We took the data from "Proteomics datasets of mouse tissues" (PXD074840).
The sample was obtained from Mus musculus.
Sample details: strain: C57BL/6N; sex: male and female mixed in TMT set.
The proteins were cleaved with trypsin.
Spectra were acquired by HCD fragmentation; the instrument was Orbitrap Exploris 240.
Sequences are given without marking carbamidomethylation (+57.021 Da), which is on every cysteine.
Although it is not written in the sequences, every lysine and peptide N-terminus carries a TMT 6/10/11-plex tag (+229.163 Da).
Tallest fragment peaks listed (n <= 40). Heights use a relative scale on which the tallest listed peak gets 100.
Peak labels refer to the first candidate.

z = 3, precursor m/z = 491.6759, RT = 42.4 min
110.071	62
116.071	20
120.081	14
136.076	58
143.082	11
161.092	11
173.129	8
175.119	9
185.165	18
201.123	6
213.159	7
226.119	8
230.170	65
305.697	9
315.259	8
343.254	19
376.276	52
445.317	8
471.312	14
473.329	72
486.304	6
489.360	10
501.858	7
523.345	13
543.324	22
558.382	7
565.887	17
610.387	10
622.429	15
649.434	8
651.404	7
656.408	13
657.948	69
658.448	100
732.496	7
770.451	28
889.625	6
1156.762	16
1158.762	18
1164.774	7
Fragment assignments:
y(1) +K: 376.276
y(4) +GVK: 889.625
y(4)(2+): 445.317
y(5)(2+) +I: 501.858
y(6)(2+) +Q: 565.887
b(1) +L: 343.254
b(2) +Q: 471.312
a(1): 315.259
cleaved tag: 230.170
Suggested sequence: LQIGVKK (90%); IQIGVKK (5%)
Chemical formula: C60[13C]12H128N13[15N]3O15; Calculated mass: 1472.0059 Da; Cleavages seen: 4 of 6; Measured neutral mass: 1472.006 Da; Order not shown by the fragments: G4-K6